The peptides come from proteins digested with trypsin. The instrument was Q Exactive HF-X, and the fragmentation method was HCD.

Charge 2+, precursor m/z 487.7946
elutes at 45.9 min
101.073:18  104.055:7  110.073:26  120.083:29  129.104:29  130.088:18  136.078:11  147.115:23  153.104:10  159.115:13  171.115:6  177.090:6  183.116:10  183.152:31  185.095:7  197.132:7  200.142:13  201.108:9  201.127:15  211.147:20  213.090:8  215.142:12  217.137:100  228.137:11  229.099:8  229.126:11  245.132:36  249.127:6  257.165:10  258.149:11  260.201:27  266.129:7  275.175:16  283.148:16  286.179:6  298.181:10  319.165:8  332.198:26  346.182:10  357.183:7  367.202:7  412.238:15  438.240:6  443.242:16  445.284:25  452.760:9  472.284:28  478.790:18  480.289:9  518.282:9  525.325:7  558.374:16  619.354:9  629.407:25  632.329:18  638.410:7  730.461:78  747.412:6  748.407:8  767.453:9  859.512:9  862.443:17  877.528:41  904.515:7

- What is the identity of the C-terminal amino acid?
  That is lysine (K).

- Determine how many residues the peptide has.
  Number of residues: 10.

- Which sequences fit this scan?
  PFTAIIGGAK
Certainty: very high, 99%
Other contenders: none in contention

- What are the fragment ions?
  147.115 is y1; 275.175 is y3; 332.198 is y4; 445.284 is y5; 558.374 is y6; 629.407 is y7; 730.461 is y8; 877.528 is y9; 245.132 is b2; 346.182 is b3; 129.104 is y1-H2O; 130.088 is y1-NH3; 200.142 is y2-H2O; 201.127 is y2-NH3; 257.165 is y3-H2O; 258.149 is y3-NH3; 859.512 is y9-H2O; 217.137 is a2; 478.790 is p-H2O²⁺; 228.137 is IGG internal; 286.179 is TAI internal; 120.083 is imm(F)

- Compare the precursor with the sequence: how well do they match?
  Since the calculated m/z is 487.7871, the error works out to +15.4 ppm.

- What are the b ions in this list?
  b2 and b3.

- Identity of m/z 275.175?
  m/z 275.175 corresponds to y3, i.e. the last 3 residues (GAK), charge 1+.

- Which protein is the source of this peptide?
  Phosphoglycerate kinase (pgk, A0A1D2KJJ8, Brochothrix thermosphacta), residues 188 to 197.